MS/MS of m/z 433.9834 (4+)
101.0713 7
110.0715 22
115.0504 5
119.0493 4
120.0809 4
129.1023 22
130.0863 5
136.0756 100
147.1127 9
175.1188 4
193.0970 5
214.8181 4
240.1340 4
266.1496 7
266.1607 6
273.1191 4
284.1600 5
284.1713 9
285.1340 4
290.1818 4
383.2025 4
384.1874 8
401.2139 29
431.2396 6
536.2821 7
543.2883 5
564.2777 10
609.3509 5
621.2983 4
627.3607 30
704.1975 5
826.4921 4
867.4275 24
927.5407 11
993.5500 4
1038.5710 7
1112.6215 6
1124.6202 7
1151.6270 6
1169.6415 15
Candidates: {"KQSGYGGQTK[Carbamidomethyl]PIFHK": "likely, 70%", "other": "long shot, 30%"}
Measured neutral mass: 1731.904 Da
Peak labels:
Q immonium	101.07
H immonium	110.07
internal-GG	115.05
b2-18(2+)	120.08
y1-18	129.10
y1-17	130.09
Y immonium	136.08
y1	147.11
b2-17	240.13
y2-18	266.16
internal-QSG	273.12
y2	284.17
internal-FH	285.13
b4-18	383.20
b4-17	384.19
b4	401.21
y3	431.24
a5	536.28
b5	564.28
b6	621.30
y6	826.49
y7	927.54
y8-17	1038.57
y9	1112.62
y10-18	1151.63
y10	1169.64

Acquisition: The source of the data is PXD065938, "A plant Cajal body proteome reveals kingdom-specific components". The biological source of the sample is Nicotiana benthamiana. Experimental condition: material: leaf; extract: streptavidin-enriched biotinylated proteins; treatment: biotin labelling; method: Q Exactive HF, top7; pooled peak list. The digest was prepared with trypsin. Fragment m/z values are singly charged equivalents where a charge could be assigned, and as recorded otherwise.